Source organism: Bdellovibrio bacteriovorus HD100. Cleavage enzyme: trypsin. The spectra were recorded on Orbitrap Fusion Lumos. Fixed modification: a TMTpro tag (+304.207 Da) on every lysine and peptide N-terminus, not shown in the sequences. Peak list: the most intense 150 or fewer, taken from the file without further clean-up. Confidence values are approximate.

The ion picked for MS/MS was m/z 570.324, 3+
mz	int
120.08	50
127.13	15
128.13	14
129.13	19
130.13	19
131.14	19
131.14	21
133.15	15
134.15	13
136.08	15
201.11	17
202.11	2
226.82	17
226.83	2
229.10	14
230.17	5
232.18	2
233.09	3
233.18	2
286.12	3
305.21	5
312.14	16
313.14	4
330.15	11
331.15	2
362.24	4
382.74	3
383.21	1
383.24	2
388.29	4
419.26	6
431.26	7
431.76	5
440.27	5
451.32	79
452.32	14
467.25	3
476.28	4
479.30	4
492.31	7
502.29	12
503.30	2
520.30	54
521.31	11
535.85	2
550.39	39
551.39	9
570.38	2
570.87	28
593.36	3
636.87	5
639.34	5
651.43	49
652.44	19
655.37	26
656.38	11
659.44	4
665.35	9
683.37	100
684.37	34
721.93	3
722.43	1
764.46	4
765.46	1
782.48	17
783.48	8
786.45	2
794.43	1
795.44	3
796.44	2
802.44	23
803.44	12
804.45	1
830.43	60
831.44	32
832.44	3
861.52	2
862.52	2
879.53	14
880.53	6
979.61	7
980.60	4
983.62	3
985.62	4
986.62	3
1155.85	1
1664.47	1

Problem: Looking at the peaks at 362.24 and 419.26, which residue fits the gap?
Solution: Here the gap is 57.02, a match for glycine (G) with its residue mass of 57.02.

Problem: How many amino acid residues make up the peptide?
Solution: Its length is 10 residues.

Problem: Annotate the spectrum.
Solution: 120.08 = immonium F, 127.13 = reporter ion, 128.13 = reporter ion, 129.13 = reporter ion, 130.13 = reporter ion, 131.14 = reporter ion, 131.14 = reporter ion, 133.15 = reporter ion, 134.15 = reporter ion, 136.08 = immonium Y, 201.11 = internal PM-CO, 202.11 = internal PM-CO isotope, 229.10 = internal PM, 233.09 = internal MT, 305.21 = intact tag, 312.14 = internal PMT-H2O, 313.14 = internal PMT-H2O isotope, 330.15 = internal PMT, 331.15 = internal PMT isotope, 362.24 = b1, 382.74 = y4-H2O²⁺, 383.24 = y4-H2O²⁺ isotope, 419.26 = b2, 431.26 = y5-H2O²⁺, 431.76 = y5-H2O²⁺ isotope, 440.27 = y5²⁺, 451.32 = y1, 452.32 = y1 isotope, 492.31 = a3, 502.29 = b3-H2O, 503.30 = b3-H2O isotope, 520.30 = b3, 521.31 = b3 isotope, 550.39 = y2, 551.39 = y2 isotope, 651.43 = y3, 652.44 = y3 isotope, 655.37 = a4, 656.38 = a4 isotope, 665.35 = b4-H2O, 683.37 = b4, 684.37 = b4 isotope, 764.46 = y4-H2O, 765.46 = y4-H2O isotope, 782.48 = y4, 783.48 = y4 isotope, 802.44 = a5, 803.44 = a5 isotope, 804.45 = a5 2nd isotope, 830.43 = b5, 831.44 = b5 isotope, 832.44 = b5 2nd isotope, 861.52 = y5-H2O, 862.52 = y5-H2O isotope, 879.53 = y5, 880.53 = y5 isotope

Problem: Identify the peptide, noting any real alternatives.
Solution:
* GGTYFPMTVK (very high)

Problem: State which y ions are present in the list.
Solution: y1, y2, y3, y4 and y5.

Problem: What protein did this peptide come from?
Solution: 3-methylcrotonoyl-CoA carboxylase beta subunit (mccB, Q6MHG5), residues 114 to 123.